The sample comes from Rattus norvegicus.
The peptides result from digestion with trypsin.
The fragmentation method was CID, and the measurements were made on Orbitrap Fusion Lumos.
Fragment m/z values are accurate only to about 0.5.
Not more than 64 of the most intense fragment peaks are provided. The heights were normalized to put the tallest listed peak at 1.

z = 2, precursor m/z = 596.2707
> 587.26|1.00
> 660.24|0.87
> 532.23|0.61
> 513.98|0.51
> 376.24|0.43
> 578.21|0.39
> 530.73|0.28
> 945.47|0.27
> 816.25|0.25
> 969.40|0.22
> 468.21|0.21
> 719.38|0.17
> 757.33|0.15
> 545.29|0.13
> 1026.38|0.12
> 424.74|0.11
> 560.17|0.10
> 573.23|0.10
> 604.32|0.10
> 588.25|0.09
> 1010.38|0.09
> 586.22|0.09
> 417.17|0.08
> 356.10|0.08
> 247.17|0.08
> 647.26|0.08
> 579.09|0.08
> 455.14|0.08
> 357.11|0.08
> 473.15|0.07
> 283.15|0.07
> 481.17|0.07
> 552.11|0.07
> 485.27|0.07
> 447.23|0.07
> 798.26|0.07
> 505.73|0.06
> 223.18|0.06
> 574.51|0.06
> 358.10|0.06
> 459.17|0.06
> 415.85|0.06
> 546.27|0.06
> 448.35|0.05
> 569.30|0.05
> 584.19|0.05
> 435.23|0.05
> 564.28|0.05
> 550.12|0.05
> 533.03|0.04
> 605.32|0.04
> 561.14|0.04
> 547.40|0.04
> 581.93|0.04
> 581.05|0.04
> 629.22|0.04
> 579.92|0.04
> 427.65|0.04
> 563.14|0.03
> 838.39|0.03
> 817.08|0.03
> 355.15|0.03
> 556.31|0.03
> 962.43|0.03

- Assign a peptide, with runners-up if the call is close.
  [TMT6plex]-EGEDPPDGF (99%)

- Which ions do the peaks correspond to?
  223.18: y2
435.23: y4
532.23: y5
647.26: y6
545.29: b3
660.24: b4
757.33: b5
969.40: b7
1026.38: b8
417.17: y4-H2O
629.22: y6-H2O
587.26: precursor-H2O^2
533.03: y5 isotope
546.27: b3 isotope

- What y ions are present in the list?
  y2, y4, y5 and y6.